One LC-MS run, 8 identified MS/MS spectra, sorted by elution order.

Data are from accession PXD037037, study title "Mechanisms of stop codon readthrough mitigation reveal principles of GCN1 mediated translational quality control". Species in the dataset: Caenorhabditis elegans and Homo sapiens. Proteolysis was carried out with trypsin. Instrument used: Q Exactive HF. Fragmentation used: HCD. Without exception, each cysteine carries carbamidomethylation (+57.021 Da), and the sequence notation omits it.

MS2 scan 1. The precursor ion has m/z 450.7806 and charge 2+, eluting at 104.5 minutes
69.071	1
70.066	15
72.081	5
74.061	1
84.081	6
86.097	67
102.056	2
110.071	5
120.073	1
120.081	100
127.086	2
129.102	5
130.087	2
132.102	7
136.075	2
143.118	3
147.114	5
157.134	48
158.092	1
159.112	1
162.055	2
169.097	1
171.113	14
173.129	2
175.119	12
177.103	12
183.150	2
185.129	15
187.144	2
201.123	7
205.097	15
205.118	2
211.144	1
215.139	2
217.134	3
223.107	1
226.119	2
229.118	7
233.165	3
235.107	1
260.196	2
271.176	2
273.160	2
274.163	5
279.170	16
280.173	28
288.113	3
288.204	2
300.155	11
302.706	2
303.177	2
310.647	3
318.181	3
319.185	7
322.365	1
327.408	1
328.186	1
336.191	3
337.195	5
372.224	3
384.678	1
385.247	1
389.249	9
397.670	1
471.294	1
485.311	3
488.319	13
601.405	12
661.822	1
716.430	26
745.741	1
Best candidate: ALDLVTLR (0.99)
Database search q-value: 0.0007
Taxon: Caenorhabditis elegans
Fragment assignments: 72.081 is V immonium, 74.061 is T immonium, 86.097 is L/I immonium, 157.134 is a2, 158.092 is y1-NH3, 173.129 is int VT-CO, 175.119 is y1, 185.129 is b2, 187.144 is int TL-CO, 201.123 is int VT, 215.139 is int TL, 229.118 is int LD, 271.176 is y2-NH3, 288.204 is y2, 300.155 is b3, 328.186 is int DLV, 372.224 is y3-NH3, 389.249 is y3, 471.294 is y4-NH3, 488.319 is y4, 601.405 is y5, 716.430 is y6

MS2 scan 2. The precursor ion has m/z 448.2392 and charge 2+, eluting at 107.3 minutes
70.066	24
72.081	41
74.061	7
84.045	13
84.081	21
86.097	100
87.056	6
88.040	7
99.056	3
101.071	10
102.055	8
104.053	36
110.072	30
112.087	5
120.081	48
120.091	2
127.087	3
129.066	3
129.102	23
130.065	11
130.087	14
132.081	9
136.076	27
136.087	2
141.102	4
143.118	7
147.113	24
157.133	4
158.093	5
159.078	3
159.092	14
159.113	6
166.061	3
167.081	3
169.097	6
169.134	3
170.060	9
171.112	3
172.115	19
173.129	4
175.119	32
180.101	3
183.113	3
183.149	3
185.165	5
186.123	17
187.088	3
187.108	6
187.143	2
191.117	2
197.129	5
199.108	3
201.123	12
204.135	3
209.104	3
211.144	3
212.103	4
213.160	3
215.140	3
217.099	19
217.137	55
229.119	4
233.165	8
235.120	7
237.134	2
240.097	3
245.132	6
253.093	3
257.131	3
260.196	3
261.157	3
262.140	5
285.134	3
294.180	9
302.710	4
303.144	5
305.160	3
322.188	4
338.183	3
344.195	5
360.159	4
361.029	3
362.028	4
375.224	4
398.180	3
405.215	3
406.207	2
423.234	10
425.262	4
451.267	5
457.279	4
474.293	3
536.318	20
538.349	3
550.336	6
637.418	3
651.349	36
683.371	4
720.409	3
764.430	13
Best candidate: MLDITFR (0.99)
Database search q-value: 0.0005
Taxon: Caenorhabditis elegans
Fragment assignments: 74.061 is T immonium, 86.097 is L/I immonium, 88.040 is D immonium, 104.053 is M immonium, 112.087 is R-NH3 immonium, 120.081 is F immonium, 158.093 is y1-NH3, 175.119 is y1, 217.137 is a2, 245.132 is b2, 305.160 is y2-NH3, 322.188 is y2, 360.159 is b3, 406.207 is y3-NH3, 423.234 is y3, 536.318 is y4, 651.349 is y5, 764.430 is y6

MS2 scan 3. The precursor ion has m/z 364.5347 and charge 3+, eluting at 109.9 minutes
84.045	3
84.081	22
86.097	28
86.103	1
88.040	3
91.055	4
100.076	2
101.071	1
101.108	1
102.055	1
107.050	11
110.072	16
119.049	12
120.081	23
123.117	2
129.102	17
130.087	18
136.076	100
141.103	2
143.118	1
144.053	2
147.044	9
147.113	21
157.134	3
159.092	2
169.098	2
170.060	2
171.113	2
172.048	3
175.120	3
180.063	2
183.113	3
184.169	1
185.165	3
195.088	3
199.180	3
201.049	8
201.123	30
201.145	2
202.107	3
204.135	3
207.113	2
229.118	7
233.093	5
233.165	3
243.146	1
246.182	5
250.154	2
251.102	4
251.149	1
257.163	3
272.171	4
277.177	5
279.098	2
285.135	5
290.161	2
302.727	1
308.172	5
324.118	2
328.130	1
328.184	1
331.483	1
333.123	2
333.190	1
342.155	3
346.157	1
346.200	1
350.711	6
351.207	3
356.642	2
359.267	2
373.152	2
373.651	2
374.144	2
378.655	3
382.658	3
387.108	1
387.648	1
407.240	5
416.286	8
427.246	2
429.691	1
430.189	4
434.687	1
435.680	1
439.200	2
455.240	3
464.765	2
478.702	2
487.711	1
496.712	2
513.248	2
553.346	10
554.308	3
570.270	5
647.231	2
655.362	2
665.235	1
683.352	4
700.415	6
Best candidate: YDLFHGLVK (0.99)
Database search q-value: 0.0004
Taxon: Caenorhabditis elegans
Fragment assignments: 84.081 is K-NH3 immonium, 86.097 is L/I immonium, 88.040 is D immonium, 101.108 is K immonium, 110.072 is H immonium, 120.081 is F immonium, 129.102 is y1-H2O, 130.087 is y1-NH3, 136.076 is Y immonium, 143.118 is int GL-CO, 147.113 is y1, 171.113 is int GL, 195.088 is int HG, 201.123 is int DL-CO, 229.118 is int DL, 246.182 is y2, 251.102 is a2, 277.177 is y5^2+, 279.098 is b2, 285.135 is int FH, 308.172 is int HGL, 342.155 is int FHG, 350.711 is y6^2+, 359.267 is y3, 407.240 is int HGLV, 416.286 is y4, 455.240 is int LFHG, 464.765 is y8^2+, 513.248 is int DLFH, 553.346 is y5, 700.415 is y6

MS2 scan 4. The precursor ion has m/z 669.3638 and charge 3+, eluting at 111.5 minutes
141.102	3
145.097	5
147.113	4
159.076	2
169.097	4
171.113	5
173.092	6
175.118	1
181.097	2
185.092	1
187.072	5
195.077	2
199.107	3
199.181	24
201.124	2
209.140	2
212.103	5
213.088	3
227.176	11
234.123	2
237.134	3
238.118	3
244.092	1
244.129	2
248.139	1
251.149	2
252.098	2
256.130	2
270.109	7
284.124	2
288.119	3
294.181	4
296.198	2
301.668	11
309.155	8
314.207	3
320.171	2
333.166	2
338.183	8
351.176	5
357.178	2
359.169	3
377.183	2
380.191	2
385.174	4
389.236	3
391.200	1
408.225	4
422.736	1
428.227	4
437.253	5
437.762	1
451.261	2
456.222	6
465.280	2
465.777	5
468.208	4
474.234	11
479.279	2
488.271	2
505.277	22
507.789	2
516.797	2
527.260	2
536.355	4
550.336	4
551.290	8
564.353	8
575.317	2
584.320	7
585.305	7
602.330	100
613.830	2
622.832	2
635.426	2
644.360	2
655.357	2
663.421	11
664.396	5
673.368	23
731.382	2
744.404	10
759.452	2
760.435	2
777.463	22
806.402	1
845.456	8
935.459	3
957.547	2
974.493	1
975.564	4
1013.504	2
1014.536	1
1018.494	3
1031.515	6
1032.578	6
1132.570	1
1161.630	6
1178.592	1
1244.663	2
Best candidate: ILSLHVNPTGETAAPPNFK (0.99)
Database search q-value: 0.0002
Taxon: Caenorhabditis elegans
Fragment assignments: 141.102 is int AP-CO, 145.097 is int TA-CO, 147.113 is y1, 159.076 is int TG, 169.097 is int AP, 171.113 is int PT-CO, 173.092 is int TA, 181.097 is int PT-H2O, 187.072 is int GE, 199.107 is int PT, 199.181 is a2, 201.124 is int LS, 209.140 is int HV-CO, 212.103 is int NP, 227.176 is b2, 237.134 is int HV, 238.118 is int PTG-H2O, 244.129 is int TAA, 251.149 is int LH, 256.130 is int PTG, 270.109 is int TGE-H2O, 288.119 is int TGE, 294.181 is y2, 296.198 is b3-H2O, 301.668 is y5^2+, 309.155 is int PPN, 314.207 is b3, 320.171 is int SLH-H2O, 338.183 is int SLH, 351.176 is int HVN, 359.169 is int PNF, 380.191 is int APPN, 385.174 is int PTGE, 389.236 is b7^2+, 391.200 is y3-NH3, 408.225 is y3, 437.253 is int SLHV, 437.762 is b8^2+, 456.222 is int PPNF, 479.279 is b9-H2O^2+, 505.277 is y4, 507.789 is b10-H2O^2+, 516.797 is b10^2+, 536.355 is a5, 564.353 is b5, 585.305 is y5-NH3, 602.330 is y5, 622.832 is b12-H2O^2+, 635.426 is a6, 663.421 is b6, 673.368 is y6, 744.404 is y7, 759.452 is b7-H2O, 760.435 is b7-NH3, 777.463 is b7, 845.456 is y8, 957.547 is b9-H2O, 974.493 is y9, 975.564 is b9, 1013.504 is y10-H2O, 1031.515 is y10, 1032.578 is b10, 1132.570 is y11, 1161.630 is b11, 1244.663 is b12-H2O

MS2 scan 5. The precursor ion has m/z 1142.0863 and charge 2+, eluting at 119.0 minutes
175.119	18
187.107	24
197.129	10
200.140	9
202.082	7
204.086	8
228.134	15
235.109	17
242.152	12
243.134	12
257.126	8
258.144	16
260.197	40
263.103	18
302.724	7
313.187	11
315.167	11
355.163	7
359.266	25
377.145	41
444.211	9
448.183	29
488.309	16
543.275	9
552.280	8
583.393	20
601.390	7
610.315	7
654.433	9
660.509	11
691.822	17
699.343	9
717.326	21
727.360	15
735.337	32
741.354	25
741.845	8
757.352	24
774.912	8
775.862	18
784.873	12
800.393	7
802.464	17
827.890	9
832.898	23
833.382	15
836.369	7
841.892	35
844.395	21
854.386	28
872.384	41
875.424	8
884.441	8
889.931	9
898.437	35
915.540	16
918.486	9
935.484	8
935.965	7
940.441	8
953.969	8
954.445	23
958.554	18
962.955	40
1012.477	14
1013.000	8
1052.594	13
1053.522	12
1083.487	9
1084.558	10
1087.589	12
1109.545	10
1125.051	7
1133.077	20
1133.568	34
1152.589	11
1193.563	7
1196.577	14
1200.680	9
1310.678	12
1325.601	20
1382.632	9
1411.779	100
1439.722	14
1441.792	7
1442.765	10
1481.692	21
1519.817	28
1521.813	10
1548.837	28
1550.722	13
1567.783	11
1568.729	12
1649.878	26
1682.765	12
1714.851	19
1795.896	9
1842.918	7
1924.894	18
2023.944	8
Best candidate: QLAQQFQEEEHFNAPVIVR (0.99)
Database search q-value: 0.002
Taxon: Caenorhabditis elegans
Fragment assignments: 175.119 is y1, 242.152 is b2, 313.187 is b3, 552.280 is b5-NH3, 583.393 is y5, 654.433 is y6, 699.343 is b6-NH3, 841.892 is b14-H2O^2+, 915.540 is y8, 940.441 is b16-NH3^2+, 1013.000 is y17-NH3^2+, 1052.594 is y9, 1133.077 is p-H2O^2+, 1133.568 is p-NH3^2+, 1310.678 is y11, 1439.722 is y12, 1567.783 is y13, 1682.765 is b14-H2O, 1714.851 is y14, 1842.918 is y15

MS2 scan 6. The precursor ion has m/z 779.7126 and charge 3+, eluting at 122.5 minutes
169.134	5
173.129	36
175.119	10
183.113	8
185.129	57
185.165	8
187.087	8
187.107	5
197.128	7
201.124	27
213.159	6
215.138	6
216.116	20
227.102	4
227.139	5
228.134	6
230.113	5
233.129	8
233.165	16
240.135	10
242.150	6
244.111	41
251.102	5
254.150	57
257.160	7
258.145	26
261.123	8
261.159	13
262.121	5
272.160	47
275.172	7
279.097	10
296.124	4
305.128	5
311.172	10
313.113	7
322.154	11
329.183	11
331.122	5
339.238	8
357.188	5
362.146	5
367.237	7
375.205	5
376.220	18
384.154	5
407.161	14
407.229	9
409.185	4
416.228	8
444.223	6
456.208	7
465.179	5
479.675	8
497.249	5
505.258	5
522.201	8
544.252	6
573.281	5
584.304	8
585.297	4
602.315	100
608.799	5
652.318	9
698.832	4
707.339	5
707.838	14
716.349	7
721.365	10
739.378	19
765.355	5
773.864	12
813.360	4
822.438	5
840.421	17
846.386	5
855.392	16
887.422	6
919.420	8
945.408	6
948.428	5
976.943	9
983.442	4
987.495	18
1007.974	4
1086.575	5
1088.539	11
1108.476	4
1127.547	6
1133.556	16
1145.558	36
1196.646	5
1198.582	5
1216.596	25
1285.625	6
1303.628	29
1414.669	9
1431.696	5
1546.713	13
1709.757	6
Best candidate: ALSLGWYDQSAGTFTHPETQK (0.99)
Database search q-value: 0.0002
Fragment assignments: 173.129 is int LS-CO, 183.113 is int LS-H2O, 185.129 is b2, 201.124 is int LS, 227.102 is int PE, 230.113 is int TQ, 251.102 is int YD-CO, 254.150 is b3-H2O, 257.160 is y2-H2O, 258.145 is y2-NH3, 272.160 is b3, 275.172 is y2, 279.097 is int YD, 313.113 is int DQS-H2O, 331.122 is int DQS, 367.237 is b4-H2O, 376.220 is y3, 444.223 is int SLGW, 456.208 is int PETQ, 465.179 is int WYD, 505.258 is y4, 522.201 is int GWYD, 573.281 is y10^2+, 584.304 is y5-H2O, 602.315 is y5, 608.799 is y11^2+, 652.318 is y12^2+, 707.339 is y13-H2O^2+, 707.838 is y13-NH3^2+, 716.349 is y13^2+, 721.365 is y6-H2O, 739.378 is y6, 765.355 is y14-NH3^2+, 773.864 is y14^2+, 840.421 is y7, 846.386 is y15-H2O^2+, 855.392 is y15^2+, 948.428 is y16^2+, 976.943 is y17^2+, 987.495 is y8, 1088.539 is y9, 1127.547 is y10-H2O, 1145.558 is y10, 1198.582 is y11-H2O, 1216.596 is y11, 1285.625 is y12-H2O, 1303.628 is y12, 1414.669 is y13-NH3, 1431.696 is y13, 1546.713 is y14

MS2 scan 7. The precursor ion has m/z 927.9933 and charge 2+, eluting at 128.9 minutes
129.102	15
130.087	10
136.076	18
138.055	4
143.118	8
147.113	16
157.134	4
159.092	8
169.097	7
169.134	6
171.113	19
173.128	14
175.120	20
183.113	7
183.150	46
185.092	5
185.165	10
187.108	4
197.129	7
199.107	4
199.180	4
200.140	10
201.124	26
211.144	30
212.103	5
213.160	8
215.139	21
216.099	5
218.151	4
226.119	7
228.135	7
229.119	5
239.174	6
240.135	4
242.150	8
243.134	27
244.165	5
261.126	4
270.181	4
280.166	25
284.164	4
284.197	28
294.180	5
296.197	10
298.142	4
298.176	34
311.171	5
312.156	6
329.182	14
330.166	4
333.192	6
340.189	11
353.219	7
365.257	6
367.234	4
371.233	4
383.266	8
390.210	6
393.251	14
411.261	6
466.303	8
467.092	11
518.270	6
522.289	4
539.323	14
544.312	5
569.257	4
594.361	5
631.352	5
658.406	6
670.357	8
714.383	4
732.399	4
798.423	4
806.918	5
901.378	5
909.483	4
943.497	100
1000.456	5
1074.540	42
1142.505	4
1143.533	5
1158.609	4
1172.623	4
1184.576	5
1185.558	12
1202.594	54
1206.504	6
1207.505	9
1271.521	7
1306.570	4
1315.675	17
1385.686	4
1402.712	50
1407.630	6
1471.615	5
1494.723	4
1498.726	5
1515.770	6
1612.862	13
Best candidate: IEPISIQMPNTLQSQR (0.99)
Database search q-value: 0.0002
Taxon: Caenorhabditis elegans
Fragment assignments: 175.120 is y1, 215.139 is a2, 243.134 is b2, 280.166 is int PIS-H2O, 298.176 is int PIS, 311.171 is int SIQ-H2O, 329.182 is int SIQ, 340.189 is b3, 390.210 is y3, 411.261 is int PISI, 518.270 is y4, 522.289 is b5-H2O, 539.323 is int PISIQ, 631.352 is y5, 670.357 is int PISIQM, 714.383 is y6-H2O, 732.399 is y6, 798.423 is y14-NH3^2+, 806.918 is y14^2+, 943.497 is y8, 1074.540 is y9, 1184.576 is y10-H2O, 1185.558 is y10-NH3, 1202.594 is y10, 1315.675 is y11, 1385.686 is y12-NH3, 1402.712 is y12, 1612.862 is y14

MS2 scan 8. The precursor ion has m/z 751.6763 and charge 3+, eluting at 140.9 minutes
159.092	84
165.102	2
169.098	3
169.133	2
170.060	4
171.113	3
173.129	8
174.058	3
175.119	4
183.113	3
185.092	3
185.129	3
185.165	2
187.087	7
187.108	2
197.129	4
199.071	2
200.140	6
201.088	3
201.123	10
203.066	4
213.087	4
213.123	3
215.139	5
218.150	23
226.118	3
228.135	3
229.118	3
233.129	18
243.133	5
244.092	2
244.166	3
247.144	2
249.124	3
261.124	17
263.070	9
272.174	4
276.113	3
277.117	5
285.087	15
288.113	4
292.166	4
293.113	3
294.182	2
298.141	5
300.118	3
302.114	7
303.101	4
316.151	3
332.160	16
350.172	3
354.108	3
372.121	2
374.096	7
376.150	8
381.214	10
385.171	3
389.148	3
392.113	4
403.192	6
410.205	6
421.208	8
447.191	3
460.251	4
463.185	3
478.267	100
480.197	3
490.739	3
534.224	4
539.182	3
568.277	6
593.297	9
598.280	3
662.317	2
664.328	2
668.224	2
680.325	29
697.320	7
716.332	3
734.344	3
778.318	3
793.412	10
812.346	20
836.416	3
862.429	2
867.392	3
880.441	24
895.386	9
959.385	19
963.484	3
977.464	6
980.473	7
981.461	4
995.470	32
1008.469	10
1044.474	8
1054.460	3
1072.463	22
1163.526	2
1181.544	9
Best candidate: KYEFEDM(+15.99)LWDSLSDPYAK (0.99)
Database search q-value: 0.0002
Taxon: Caenorhabditis elegans
Fragment assignments: 159.092 is W immonium, 185.092 is int DP-CO, 200.140 is y2-H2O, 201.123 is y2-NH3, 203.066 is int DS, 213.087 is int DP, 218.150 is y2, 233.129 is int PY-CO, 249.124 is int EF-CO, 261.124 is int PY, 263.070 is int DM(+15.99), 277.117 is int EF, 292.166 is b2, 293.113 is int YE, 298.141 is int DSL-H2O, 300.118 is int SDP, 302.114 is int WD, 316.151 is int DSL, 332.160 is int PYA, 376.150 is int DPY, 381.214 is y3, 389.148 is int WDS, 392.113 is int EDM(+15.99), 421.208 is b3, 447.191 is int DPYA, 463.185 is int SDPY, 478.267 is y4, 480.197 is b7^2+, 539.182 is int FEDM(+15.99), 568.277 is b4, 593.297 is y5, 662.317 is y6-H2O, 680.325 is y6, 697.320 is b5, 793.412 is y7, 812.346 is b6, 862.429 is y8-H2O, 880.441 is y8, 895.386 is b7-CH4SO, 959.385 is b7, 977.464 is y9-H2O, 995.470 is y9, 1008.469 is b8-CH4SO, 1044.474 is a8, 1054.460 is b8-H2O, 1072.463 is b8, 1181.544 is y10